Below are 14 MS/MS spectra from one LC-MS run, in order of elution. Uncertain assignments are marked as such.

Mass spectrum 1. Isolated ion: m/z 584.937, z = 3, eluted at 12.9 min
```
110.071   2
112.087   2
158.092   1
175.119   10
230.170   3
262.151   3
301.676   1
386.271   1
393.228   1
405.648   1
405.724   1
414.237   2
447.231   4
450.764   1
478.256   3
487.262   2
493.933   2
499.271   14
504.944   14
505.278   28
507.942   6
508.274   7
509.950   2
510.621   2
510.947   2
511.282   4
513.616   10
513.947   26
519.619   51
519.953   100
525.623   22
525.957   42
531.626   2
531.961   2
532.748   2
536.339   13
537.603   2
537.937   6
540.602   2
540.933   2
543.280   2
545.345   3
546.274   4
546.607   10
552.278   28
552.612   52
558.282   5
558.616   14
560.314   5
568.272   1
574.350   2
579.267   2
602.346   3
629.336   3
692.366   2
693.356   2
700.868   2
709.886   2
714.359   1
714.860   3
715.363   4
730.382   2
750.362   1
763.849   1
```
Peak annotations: 552.612 -> p-H3PO4(3+) iso1, 552.278 -> p-H3PO4(3+), 175.119 -> y(1), 560.314 -> y(5), 447.231 -> y(4), 602.346 -> b(3), 629.336 -> y(6)-H3PO4, 230.170 -> tag ion, 574.350 -> a(3), 414.237 -> b(5)-H3PO4(2+), 112.087 -> imm R-NH3, 579.267 -> p-NH3(3+), 730.382 -> y(7)-H3PO4, 301.676 -> b(3)(2+), 158.092 -> y(1)-NH3, 386.271 -> b(1)
Likeliest peptide: [TMT6plex]-RSES[Phospho]RTS[Phospho]LGSQR
Reliability: tentative, 60%
Also possible: [TMT6plex]-RSES[Phospho]RT[Phospho]SLGSQR, speculative, 10%; [TMT6plex]-RS[Phospho]ESRTS[Phospho]LGSQR, speculative, 10%
Same sequence; the site is what is uncertain.

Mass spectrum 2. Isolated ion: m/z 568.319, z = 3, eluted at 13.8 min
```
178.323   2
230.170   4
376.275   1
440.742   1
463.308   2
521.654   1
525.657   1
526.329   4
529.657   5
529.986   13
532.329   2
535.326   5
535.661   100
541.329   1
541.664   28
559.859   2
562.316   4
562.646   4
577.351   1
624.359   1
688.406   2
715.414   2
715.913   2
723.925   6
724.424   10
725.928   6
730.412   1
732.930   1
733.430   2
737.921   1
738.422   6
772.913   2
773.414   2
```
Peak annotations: 535.661 -> p-H3PO4(3+), 230.170 -> tag ion, 562.646 -> p-NH3(3+), 562.316 -> p-H2O(3+), 532.329 -> y(5)(2+), 463.308 -> y(2), 577.351 -> y(3), 376.275 -> y(1)
Likeliest peptide: [TMT6plex]-SRS[Phospho]K[TMT6plex]ENSK[TMT6plex]
Reliability: tentative, 50%
Also possible: [TMT6plex]-S[Phospho]RSK[TMT6plex]ENSK[TMT6plex], tentative, 45%
Same sequence; the site is what is uncertain.

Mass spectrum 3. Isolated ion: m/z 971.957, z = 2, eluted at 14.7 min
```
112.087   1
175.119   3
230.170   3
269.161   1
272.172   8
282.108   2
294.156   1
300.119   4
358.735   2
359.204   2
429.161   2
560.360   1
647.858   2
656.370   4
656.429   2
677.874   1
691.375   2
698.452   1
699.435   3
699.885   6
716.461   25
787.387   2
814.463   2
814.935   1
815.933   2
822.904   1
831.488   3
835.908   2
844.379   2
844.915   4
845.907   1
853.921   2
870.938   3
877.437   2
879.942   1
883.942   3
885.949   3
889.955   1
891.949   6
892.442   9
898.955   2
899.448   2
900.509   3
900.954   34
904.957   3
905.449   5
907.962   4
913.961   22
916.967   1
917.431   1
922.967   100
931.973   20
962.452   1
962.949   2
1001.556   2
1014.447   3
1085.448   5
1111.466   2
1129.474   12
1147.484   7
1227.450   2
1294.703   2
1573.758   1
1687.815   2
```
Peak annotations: 922.967 -> p-H3PO4(2+), 716.461 -> y(4), 1129.474 -> b(11)-H3PO4, 272.172 -> y(2), 699.885 -> y(11)-H3PO4(2+), 300.119 -> b(3)-H2O, 656.370 -> y(10)-H3PO4(2+), 175.119 -> y(1), 699.435 -> y(4)-NH3, 1014.447 -> b(10)-H3PO4, 831.488 -> y(5), 230.170 -> tag ion, 900.509 -> y(6)-H3PO4, 359.204 -> y(3), 962.949 -> p-H2O(2+), 429.161 -> b(4)-H2O, 814.463 -> y(5)-NH3, 1001.556 -> y(7)-H3PO4, 1227.450 -> b(11), 787.387 -> b(13)-H3PO4(2+), 844.379 -> b(8), 835.908 -> b(14)-H3PO4(2+), 1573.758 -> b(13)-H3PO4, 698.452 -> y(4)-H2O, 112.087 -> imm R-NH3, 814.935 -> y(13)-H3PO4(2+)
Likeliest peptide: [Acetyl]-SSTESPGRTS[Phospho]DK[TMT6plex]SPR
Reliability: fair, 75%
Also possible: [Acetyl]-SSTESPGRT[Phospho]SDK[TMT6plex]SPR, speculative, 20%
Same sequence; the site is what is uncertain.

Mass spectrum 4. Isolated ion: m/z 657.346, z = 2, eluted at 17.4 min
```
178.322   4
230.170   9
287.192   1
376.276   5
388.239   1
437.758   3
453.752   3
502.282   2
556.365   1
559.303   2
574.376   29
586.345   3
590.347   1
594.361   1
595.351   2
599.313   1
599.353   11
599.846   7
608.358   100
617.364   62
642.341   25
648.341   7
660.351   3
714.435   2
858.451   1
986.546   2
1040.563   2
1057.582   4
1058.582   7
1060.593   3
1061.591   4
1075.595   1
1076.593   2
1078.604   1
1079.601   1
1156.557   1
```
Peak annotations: 608.358 -> p-H3PO4(2+), 574.376 -> y(3), 642.341 -> b(5)-H3PO4, 230.170 -> tag ion, 648.341 -> p-H2O(2+), 376.276 -> y(1), 502.282 -> b(3), 559.303 -> b(4), 714.435 -> y(5)-H3PO4, 287.192 -> b(1), 388.239 -> b(2), 556.365 -> y(3)-H2O
Likeliest peptide: [TMT6plex]-GTNGT[Phospho]PTK[TMT6plex]
Reliability: firm, 98%

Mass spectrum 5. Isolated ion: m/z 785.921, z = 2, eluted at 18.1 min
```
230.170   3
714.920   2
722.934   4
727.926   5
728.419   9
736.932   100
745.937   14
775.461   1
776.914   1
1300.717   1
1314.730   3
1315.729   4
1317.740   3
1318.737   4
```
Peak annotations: 736.932 -> p-H3PO4(2+), 230.170 -> tag ion, 776.914 -> p-H2O(2+), 775.461 -> y(5)
Likeliest peptide: [TMT6plex]-ATVQS[Phospho]REGGK[TMT6plex]
Reliability: tentative, 40%
Also possible: [TMT6plex]-AT[Phospho]VQSREGGK[TMT6plex], speculative, 20%
Same sequence; the site is what is uncertain.

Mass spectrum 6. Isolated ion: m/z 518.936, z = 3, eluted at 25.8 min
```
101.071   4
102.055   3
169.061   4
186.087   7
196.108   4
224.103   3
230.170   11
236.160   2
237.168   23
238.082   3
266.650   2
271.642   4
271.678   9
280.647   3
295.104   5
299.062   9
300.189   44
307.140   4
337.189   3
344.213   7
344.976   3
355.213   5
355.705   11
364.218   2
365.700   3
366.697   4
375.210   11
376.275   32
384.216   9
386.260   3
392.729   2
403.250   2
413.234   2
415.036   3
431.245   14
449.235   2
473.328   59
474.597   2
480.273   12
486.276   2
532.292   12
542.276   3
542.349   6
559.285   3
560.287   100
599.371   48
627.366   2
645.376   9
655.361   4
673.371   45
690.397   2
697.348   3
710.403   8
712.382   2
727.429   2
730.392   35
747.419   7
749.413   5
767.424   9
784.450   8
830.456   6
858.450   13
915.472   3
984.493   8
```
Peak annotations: 560.287 -> b(3), 473.328 -> y(2), 599.371 -> y(4)-H3PO4, 673.371 -> b(4), 300.189 -> y(4)-H3PO4(2+), 730.392 -> b(5), 376.275 -> y(1), 237.168 -> y(2)(2+), 431.245 -> b(2), 858.450 -> b(6), 532.292 -> a(3), 230.170 -> tag ion, 271.678 -> y(3)-H3PO4(2+), 645.376 -> a(4), 984.493 -> b(8)-H3PO4, 784.450 -> y(6)-H3PO4, 186.087 -> internal-GQ, 344.213 -> b(1), 542.349 -> y(3)-H3PO4, 830.456 -> a(6), 101.071 -> imm Q, 655.361 -> b(4)-H2O, 697.348 -> y(4), 542.276 -> b(3)-H2O, 915.472 -> b(7), 102.055 -> imm E, 712.382 -> b(5)-H2O, 364.218 -> y(5)-H3PO4(2+), 403.250 -> a(2), 727.429 -> y(5)-H3PO4, 486.276 -> p-H3PO4(3+), 392.729 -> y(6)-H3PO4(2+), 413.234 -> b(2)-H2O
Likeliest peptide: [TMT6plex]-NSELGQGS[Phospho]PK[TMT6plex]
Reliability: firm, 99%

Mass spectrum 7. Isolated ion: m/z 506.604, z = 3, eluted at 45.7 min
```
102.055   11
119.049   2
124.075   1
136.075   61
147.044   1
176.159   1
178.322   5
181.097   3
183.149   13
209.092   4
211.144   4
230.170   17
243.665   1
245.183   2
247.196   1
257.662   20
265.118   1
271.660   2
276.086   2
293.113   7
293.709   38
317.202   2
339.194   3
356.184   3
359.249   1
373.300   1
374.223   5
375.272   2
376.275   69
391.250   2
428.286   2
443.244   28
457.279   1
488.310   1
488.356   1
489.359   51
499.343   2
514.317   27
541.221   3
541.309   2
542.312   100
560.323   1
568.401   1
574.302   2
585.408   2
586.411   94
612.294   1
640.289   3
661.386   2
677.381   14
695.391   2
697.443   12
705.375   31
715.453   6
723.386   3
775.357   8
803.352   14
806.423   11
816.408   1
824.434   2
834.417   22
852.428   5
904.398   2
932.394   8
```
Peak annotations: 542.312 -> b(4)-H3PO4, 586.411 -> y(3), 376.275 -> y(1), 136.075 -> imm Y, 489.359 -> y(2), 293.709 -> y(3)(2+), 705.375 -> b(5)-H3PO4, 443.244 -> b(3)-H3PO4, 834.417 -> b(6)-H3PO4, 230.170 -> tag ion, 803.352 -> b(5), 183.149 -> internal-PL-CO, 697.443 -> y(4)-H2O, 102.055 -> imm E, 932.394 -> b(6), 775.357 -> a(5), 293.113 -> internal-YE, 715.453 -> y(4), 374.223 -> b(2), 211.144 -> internal-PL, 640.289 -> b(4), 541.221 -> b(3), 904.398 -> a(6), 317.202 -> b(1), 245.183 -> y(2)(2+), 568.401 -> y(3)-H2O, 265.118 -> internal-YE-CO, 359.249 -> y(1)-NH3, 612.294 -> a(4)
Likeliest peptide: [TMT6plex]-SGS[Phospho]VYEPLK[TMT6plex]
Reliability: firm, 99%

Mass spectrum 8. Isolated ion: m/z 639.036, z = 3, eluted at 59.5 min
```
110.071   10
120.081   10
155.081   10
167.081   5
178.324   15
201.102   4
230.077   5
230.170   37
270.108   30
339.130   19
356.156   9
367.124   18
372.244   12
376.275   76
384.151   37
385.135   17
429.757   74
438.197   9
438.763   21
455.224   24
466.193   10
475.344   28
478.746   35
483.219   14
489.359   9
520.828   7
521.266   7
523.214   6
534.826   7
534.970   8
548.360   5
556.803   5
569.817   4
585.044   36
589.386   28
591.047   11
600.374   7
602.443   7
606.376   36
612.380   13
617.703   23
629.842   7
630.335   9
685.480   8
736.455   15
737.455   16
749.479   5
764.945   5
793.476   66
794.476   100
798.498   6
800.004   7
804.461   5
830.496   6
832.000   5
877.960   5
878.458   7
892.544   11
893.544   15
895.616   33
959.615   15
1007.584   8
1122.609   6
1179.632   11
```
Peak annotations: 376.275 -> y(1), 429.757 -> b(4)-H3PO4(2+), 230.170 -> tag ion, 606.376 -> p-H3PO4(3+), 478.746 -> b(4)(2+), 895.616 -> y(6)-CH4SO, 617.703 -> p-CH4SO(3+), 959.615 -> y(6), 372.244 -> b(3)-H3PO4(2+), 489.359 -> y(2), 685.480 -> y(4)-CH4SO, 534.826 -> b(6)-H3PO4(2+), 602.443 -> y(3), 749.479 -> y(4)
Likeliest peptide: [TMT6plex]-SK[TMT6plex]S[Phospho]DPIM[Oxidation]LLK[TMT6plex]
Reliability: tentative, 55%
Also possible: [TMT6plex]-S[Phospho]K[TMT6plex]SDPIM[Oxidation]LLK[TMT6plex], tentative, 40%
Same sequence; the site is what is uncertain.

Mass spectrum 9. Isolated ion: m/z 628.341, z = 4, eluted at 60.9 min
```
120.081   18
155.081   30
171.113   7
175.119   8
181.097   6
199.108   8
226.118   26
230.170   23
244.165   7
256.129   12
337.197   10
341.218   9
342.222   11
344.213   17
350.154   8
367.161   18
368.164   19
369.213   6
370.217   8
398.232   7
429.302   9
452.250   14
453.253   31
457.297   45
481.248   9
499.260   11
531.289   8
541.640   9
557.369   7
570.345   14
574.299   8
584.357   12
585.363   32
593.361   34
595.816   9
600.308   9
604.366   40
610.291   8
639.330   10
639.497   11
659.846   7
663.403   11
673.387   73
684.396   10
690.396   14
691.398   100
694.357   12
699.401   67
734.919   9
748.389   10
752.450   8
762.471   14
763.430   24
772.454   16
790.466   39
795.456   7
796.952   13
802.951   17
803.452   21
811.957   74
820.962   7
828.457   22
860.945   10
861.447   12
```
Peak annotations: 691.398 -> b(4), 811.957 -> y(14)-H3PO4(2+), 673.387 -> b(4)-H2O, 699.401 -> y(11)-H3PO4(2+), 457.297 -> b(2), 604.366 -> b(3), 790.466 -> b(5), 593.361 -> y(9)-H3PO4(2+), 155.081 -> internal-PG, 226.118 -> internal-PGA, 763.430 -> y(13)-H3PO4(2+), 230.170 -> tag ion, 828.457 -> y(8)-H3PO4, 120.081 -> imm F, 344.213 -> b(1), 772.454 -> b(5)-H2O, 762.471 -> a(5), 570.345 -> internal-PDK[TMT6plex], 861.447 -> y(14)(2+) iso1, 499.260 -> y(11)(3+), 663.403 -> a(4), 748.389 -> y(11)(2+), 860.945 -> y(14)(2+), 734.919 -> y(12)-H3PO4(2+), 429.302 -> a(2), 531.289 -> y(5)-H3PO4, 175.119 -> y(1), 574.299 -> y(14)(3+), 199.108 -> internal-PT, 171.113 -> internal-PT-CO, 795.456 -> internal-PGAPDK[TMT6plex], 181.097 -> internal-PT-H2O
Likeliest peptide: [TMT6plex]-NLFSVPGAPDK[TMT6plex]PTVS[Phospho]SVTR
Reliability: tentative, 45%
Also possible: [TMT6plex]-NLFSVPGAPDK[TMT6plex]PTVSS[Phospho]VTR, speculative, 30%; [TMT6plex]-NLFSVPGAPDK[TMT6plex]PTVSSVT[Phospho]R, speculative, 20%
Same sequence; the site is what is uncertain.

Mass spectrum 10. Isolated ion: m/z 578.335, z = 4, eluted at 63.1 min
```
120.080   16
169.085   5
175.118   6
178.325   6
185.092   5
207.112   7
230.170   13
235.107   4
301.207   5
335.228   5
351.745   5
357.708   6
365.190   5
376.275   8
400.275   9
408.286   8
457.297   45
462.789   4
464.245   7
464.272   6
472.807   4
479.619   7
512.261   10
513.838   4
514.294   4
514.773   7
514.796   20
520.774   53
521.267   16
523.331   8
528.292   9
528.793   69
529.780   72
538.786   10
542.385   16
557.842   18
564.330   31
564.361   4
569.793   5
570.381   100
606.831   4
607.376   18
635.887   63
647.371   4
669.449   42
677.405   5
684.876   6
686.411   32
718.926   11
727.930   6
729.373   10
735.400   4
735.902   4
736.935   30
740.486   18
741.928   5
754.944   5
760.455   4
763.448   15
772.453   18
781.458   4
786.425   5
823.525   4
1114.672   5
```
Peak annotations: 570.381 -> b(4), 635.887 -> y(10)-H3PO4(2+), 457.297 -> b(3), 669.449 -> b(5), 686.411 -> y(11)-H3PO4(2+), 736.935 -> y(12)-H3PO4(2+), 607.376 -> y(9)-H3PO4(2+), 772.453 -> y(13)-H3PO4(2+), 557.842 -> y(8)-H3PO4(2+), 740.486 -> b(6), 542.385 -> a(4), 230.170 -> tag ion, 400.275 -> b(2), 408.286 -> y(5)(2+), 523.331 -> y(7)(2+), 175.118 -> y(1), 684.876 -> y(10)(2+), 301.207 -> b(1), 1114.672 -> y(8)-H3PO4, 351.745 -> y(4)(2+), 606.831 -> y(8)(2+), 735.902 -> y(11)(2+) iso1, 823.525 -> b(7)-H2O, 735.400 -> y(11)(2+), 472.807 -> y(6)(2+)
Likeliest peptide: [TMT6plex]-AVGIVATTGVS[Phospho]TEIGK[TMT6plex]IR
Reliability: good, 90%
Also possible: [TMT6plex]-AVGIVATTGVST[Phospho]EIGK[TMT6plex]IR, speculative, 10%
Same sequence; the site is what is uncertain.

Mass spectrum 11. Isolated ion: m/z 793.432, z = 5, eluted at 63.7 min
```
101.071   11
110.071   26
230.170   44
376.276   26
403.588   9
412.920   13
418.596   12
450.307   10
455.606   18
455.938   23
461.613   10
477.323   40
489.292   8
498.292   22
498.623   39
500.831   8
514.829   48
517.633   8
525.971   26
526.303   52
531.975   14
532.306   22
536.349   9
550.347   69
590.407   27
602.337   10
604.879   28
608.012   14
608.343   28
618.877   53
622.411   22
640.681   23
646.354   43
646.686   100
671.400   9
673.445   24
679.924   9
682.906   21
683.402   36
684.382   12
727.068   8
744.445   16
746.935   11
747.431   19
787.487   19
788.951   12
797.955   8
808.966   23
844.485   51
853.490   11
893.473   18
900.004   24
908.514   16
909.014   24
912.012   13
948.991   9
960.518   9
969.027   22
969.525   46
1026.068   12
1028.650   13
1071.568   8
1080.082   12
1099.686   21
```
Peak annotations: 646.686 -> b(13)(3+) iso1, 550.347 -> b(6)(2+), 618.877 -> b(7)(2+), 844.485 -> y(11)-H3PO4(2+), 514.829 -> b(5)(2+), 969.525 -> b(13)(2+) iso1, 230.170 -> tag ion, 646.354 -> b(13)(3+), 477.323 -> y(2), 498.623 -> b(9)(3+) iso1, 608.343 -> b(12)(3+) iso1, 590.407 -> y(3), 110.071 -> imm H, 376.276 -> y(1), 909.014 -> y(12)-H3PO4(2+) iso1, 673.445 -> y(4)-H3PO4, 455.938 -> b(8)(3+) iso1, 808.966 -> y(10)-H3PO4(2+), 622.411 -> y(7)-H3PO4(2+), 498.292 -> b(9)(3+), 969.027 -> b(13)(2+), 532.306 -> b(10)(3+) iso1, 1099.686 -> b(6), 682.906 -> b(8)(2+), 747.431 -> b(9)(2+) iso1, 787.487 -> y(5)-H3PO4, 893.473 -> y(11)(2+), 455.606 -> b(8)(3+), 744.445 -> y(9)-H3PO4(2+), 908.514 -> y(12)-H3PO4(2+), 608.012 -> b(12)(3+), 531.975 -> b(10)(3+), 412.920 -> b(7)(3+), 1028.650 -> b(5), 1080.082 -> y(15)-H3PO4(2+), 788.951 -> b(10)-NH3(2+), 746.935 -> b(9)(2+), 101.071 -> imm Q, 602.337 -> internal-EDK[TMT6plex], 450.307 -> b(4)(2+), 679.924 -> y(8)-H3PO4(2+), 960.518 -> b(13)-NH3(2+), 948.991 -> y(12)-NH3(2+), 671.400 -> y(7)(2+)
Likeliest peptide: [TMT6plex]-K[TMT6plex]ALQEAHQQTLDDLQAEEDK[TMT6plex]VNT[Phospho]LTK[TMT6plex]
Reliability: firm, 99%

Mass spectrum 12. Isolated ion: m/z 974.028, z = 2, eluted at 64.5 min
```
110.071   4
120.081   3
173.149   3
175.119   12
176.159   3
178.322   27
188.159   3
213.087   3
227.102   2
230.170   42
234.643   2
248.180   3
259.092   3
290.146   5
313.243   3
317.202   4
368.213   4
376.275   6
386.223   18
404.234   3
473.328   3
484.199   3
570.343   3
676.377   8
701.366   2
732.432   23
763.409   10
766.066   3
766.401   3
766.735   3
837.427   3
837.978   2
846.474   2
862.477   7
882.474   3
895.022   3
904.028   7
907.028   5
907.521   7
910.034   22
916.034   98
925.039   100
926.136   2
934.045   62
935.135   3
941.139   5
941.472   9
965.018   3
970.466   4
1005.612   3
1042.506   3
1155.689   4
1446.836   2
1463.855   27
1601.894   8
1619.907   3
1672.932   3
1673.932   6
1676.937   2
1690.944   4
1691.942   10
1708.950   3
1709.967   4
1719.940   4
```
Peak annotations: 925.039 -> p-H3PO4(2+), 230.170 -> tag ion, 1463.855 -> y(11), 732.432 -> y(11)(2+), 386.223 -> b(2)-H3PO4, 175.119 -> y(1), 763.409 -> y(7), 676.377 -> y(6), 862.477 -> y(8), 317.202 -> b(1), 484.199 -> b(2), 965.018 -> p-H2O(2+), 120.081 -> imm F, 837.978 -> b(12)-H3PO4(2+), 1446.836 -> y(11)-NH3
Likeliest peptide: [TMT6plex]-SS[Phospho]PFK[TMT6plex]VSPLSFGR
Reliability: firm, 99%

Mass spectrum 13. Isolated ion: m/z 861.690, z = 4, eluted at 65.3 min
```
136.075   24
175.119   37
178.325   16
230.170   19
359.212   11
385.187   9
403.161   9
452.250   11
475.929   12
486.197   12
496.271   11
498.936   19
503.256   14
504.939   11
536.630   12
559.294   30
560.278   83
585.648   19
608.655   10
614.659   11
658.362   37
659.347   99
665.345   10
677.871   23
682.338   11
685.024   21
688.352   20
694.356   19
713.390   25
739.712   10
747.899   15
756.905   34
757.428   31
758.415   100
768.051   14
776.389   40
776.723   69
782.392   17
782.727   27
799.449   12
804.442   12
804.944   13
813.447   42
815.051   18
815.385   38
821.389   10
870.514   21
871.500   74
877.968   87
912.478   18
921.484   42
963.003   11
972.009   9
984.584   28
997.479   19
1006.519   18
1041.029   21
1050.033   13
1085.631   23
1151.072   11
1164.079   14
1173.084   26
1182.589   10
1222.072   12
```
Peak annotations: 877.968 -> b(12)(2+), 813.447 -> b(11)(2+), 921.484 -> b(13)(2+), 175.119 -> y(1), 658.362 -> y(6), 756.905 -> b(10)(2+), 757.428 -> y(7), 559.294 -> y(5), 713.390 -> b(9)(2+), 136.075 -> imm Y, 677.871 -> b(8)(2+), 870.514 -> y(8), 230.170 -> tag ion, 585.648 -> b(12)(3+), 997.479 -> b(7), 912.478 -> b(13)-H2O(2+), 1006.519 -> b(15)-H2O(2+), 747.899 -> b(10)-H2O(2+), 804.944 -> b(11)-H2O(2+) iso1, 1050.033 -> b(16)-H2O(2+), 475.929 -> b(9)(3+), 804.442 -> b(11)-H2O(2+), 1222.072 -> b(18)-H2O(2+), 496.271 -> b(2), 359.212 -> b(1), 963.003 -> b(14)-H2O(2+), 614.659 -> b(13)(3+), 682.338 -> b(4), 452.250 -> b(8)(3+), 504.939 -> b(10)(3+), 385.187 -> b(5)(2+), 972.009 -> b(14)(2+)
Likeliest peptide: [TMT6plex]-EHGESLDK[TMT6plex]ASIESTSSY[Phospho]TLLVVGNVNR
Reliability: good, 85%

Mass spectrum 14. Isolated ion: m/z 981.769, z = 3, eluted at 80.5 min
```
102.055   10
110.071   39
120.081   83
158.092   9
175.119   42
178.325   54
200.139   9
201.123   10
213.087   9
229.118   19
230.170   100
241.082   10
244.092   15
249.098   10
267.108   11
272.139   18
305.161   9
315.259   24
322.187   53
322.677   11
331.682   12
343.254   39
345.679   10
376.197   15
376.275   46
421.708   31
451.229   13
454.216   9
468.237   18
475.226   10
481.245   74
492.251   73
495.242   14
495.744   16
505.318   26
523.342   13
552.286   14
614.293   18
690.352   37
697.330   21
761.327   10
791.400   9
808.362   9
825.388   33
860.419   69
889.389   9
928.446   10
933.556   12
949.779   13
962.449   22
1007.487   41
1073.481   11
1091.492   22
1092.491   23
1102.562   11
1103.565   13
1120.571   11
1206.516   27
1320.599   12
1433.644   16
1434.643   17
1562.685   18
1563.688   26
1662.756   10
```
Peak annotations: 230.170 -> tag ion, 120.081 -> imm F, 492.251 -> b(2), 860.419 -> b(6)-H3PO4, 322.187 -> y(2), 175.119 -> y(1), 1007.487 -> b(7)-H3PO4, 343.254 -> b(1), 110.071 -> imm H, 690.352 -> b(4), 825.388 -> y(6)-CH4SO, 1206.516 -> y(9)-CH4SO, 1563.688 -> y(12)-CH4SO iso1, 315.259 -> a(1), 1092.491 -> y(8)-CH4SO iso1, 962.449 -> y(7)-CH4SO, 1091.492 -> y(8)-CH4SO, 697.330 -> y(5)-CH4SO, 614.293 -> y(4), 1562.685 -> y(12)-CH4SO, 1434.643 -> y(11)-CH4SO iso1, 1433.644 -> y(11)-CH4SO, 451.229 -> y(3), 1120.571 -> b(8)-H3PO4, 102.055 -> imm E, 761.327 -> y(5), 305.161 -> y(2)-NH3, 791.400 -> b(5), 889.389 -> y(6), 158.092 -> y(1)-NH3
Likeliest peptide: [TMT6plex]-LC[Methylthio]PTTS[Phospho]FLVENLDEHQM[Oxidation]YEFR
Reliability: good, 95%

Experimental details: organism=Mus musculus. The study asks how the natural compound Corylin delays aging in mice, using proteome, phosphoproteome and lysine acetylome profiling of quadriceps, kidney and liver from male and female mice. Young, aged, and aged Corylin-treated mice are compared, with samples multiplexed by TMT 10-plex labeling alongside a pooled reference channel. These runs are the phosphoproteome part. The sample: strain: C57BL/6J; material: quadriceps muscle; extract: TiO2 phosphopeptide enrichment (acetyl-lysine flow-through); sex: female; mixed groups: young, aged, aged + Corylin, pooled reference. Enzyme used for proteolysis: trypsin. The experiment used Orbitrap Fusion Lumos as its mass spectrometer.